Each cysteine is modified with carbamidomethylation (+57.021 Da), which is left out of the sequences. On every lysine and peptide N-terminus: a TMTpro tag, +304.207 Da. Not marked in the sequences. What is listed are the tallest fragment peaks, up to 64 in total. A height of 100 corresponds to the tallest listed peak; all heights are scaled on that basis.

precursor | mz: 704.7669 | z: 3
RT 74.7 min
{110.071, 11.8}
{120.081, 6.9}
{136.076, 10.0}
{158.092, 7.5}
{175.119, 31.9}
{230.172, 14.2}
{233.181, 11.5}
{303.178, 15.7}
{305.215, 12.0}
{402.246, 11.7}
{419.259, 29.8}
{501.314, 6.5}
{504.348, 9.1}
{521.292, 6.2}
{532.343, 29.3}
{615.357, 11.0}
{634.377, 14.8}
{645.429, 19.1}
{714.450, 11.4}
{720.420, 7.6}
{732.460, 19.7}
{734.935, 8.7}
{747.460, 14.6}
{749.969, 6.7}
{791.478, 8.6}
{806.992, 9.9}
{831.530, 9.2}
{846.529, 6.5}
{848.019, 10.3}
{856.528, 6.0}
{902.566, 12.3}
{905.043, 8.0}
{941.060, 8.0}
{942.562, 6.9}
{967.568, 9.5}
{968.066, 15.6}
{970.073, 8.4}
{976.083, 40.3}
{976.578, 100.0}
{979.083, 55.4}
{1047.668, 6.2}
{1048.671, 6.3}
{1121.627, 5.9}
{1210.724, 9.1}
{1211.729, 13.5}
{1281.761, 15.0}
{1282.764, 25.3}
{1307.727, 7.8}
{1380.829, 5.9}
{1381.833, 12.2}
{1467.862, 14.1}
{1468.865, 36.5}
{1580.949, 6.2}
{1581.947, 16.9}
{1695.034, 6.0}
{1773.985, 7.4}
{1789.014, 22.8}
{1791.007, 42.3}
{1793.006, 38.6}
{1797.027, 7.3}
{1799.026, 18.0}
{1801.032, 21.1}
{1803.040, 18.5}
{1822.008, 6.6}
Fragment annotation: 136.076 immonium Y, 158.092 y1-NH3, 175.119 y1, 303.178 y3, 305.215 tag ion, 402.246 y4, 419.259 b1, 501.314 y5, 504.348 a2, 532.343 b2, 615.357 y6, 645.429 b3, 714.450 b4-H2O, 732.460 b4, 831.530 b5, 902.566 b6, 1047.668 y7, 1048.671 y7 13C, 1210.724 y8, 1211.729 y8 13C, 1281.761 y9, 1380.829 y10, 1467.862 y11, 1580.949 y12
Assignment: NLLSVAYKNVVGAR
P(correct): 99%
Lower-ranked matches: none
Modified residues: only the fixed ones | Molecular formula: C83[13C]14H164N22[15N]4O25 | Precursor error: +3.6 ppm | Explained intensity: 32% | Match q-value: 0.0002 | Measured neutral mass: 2111.279 Da | Residues whose order the peaks leave open: G12-A13

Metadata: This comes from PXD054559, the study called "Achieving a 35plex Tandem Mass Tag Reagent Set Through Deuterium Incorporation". The sample is from Homo sapiens. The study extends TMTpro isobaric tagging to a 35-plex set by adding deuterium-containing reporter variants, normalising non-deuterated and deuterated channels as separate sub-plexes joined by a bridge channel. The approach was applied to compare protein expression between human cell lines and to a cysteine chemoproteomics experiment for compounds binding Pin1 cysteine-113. The sample: material: cells. The peptides result from digestion with trypsin. The fragmentation method was HCD.